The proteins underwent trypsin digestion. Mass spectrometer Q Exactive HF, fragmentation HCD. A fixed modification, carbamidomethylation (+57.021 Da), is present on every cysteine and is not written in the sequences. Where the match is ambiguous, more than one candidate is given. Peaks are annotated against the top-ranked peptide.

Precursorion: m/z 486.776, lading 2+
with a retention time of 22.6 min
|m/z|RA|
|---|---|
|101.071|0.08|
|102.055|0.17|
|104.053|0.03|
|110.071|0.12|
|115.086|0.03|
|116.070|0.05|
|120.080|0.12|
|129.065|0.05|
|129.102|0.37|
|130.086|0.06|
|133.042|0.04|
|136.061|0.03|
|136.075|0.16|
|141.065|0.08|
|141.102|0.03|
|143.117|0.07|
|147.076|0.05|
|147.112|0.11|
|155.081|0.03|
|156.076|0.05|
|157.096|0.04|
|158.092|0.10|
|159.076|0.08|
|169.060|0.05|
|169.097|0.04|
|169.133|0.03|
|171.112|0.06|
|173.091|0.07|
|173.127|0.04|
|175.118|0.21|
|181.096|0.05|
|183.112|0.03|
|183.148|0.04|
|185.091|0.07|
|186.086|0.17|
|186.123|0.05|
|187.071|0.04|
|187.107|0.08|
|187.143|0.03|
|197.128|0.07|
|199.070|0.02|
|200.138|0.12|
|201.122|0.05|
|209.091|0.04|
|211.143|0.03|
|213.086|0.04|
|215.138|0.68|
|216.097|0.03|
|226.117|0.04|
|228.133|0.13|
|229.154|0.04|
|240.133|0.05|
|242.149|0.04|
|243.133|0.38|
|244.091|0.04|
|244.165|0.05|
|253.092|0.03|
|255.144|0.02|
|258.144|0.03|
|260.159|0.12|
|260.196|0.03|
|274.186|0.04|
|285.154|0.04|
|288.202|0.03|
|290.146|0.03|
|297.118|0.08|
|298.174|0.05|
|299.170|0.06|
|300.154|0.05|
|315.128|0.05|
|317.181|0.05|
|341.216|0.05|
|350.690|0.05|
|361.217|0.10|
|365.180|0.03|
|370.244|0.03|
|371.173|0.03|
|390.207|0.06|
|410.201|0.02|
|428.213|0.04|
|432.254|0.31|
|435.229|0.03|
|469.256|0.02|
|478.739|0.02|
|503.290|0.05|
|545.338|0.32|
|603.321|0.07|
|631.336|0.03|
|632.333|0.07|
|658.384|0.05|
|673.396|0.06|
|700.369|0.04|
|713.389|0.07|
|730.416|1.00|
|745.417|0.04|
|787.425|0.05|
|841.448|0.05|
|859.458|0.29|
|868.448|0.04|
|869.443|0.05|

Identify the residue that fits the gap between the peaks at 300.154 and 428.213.
Gap: 128.059 | Match: glutamine (Q) | Residue mass: 128.059

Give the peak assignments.
175.118 is y1 +R, 274.186 is y2 +V, 361.217 is y3 +S, 432.254 is y4 +A, 545.338 is y5 +L, 673.396 is y6 +Q, 730.416 is y7 +G, 859.458 is y8 +E, 243.133 is b2 +LE, 300.154 is b3 +G, 428.213 is b4 +Q, 158.092 is y1-NH3, 713.389 is y7-NH3, 841.448 is y8-H2O, 410.201 is b4-H2O, 215.138 is a2, 141.065 is internal AS-H2O, 159.076 is internal AS, 169.060 is internal EG-H2O, 169.097 is internal SV-H2O, 186.086 is internal GQ, 187.071 is internal EG, 187.107 is internal SV, 240.133 is internal ASV-H2O, 242.149 is internal QL, 258.144 is internal ASV, 297.118 is internal EGQ-H2O, 299.170 is internal GQL, 315.128 is internal EGQ, 101.071 is Q immonium, 102.055 is E immonium

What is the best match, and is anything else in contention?
LEGQLASVR (prob. 0.99)

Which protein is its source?
Major antigen-like (LOC116302485, A0A6P8ILG1, Actinia tenebrosa), residues 1093 to 1101.

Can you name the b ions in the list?
b2, b3 and b4.

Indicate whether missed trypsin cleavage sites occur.
No.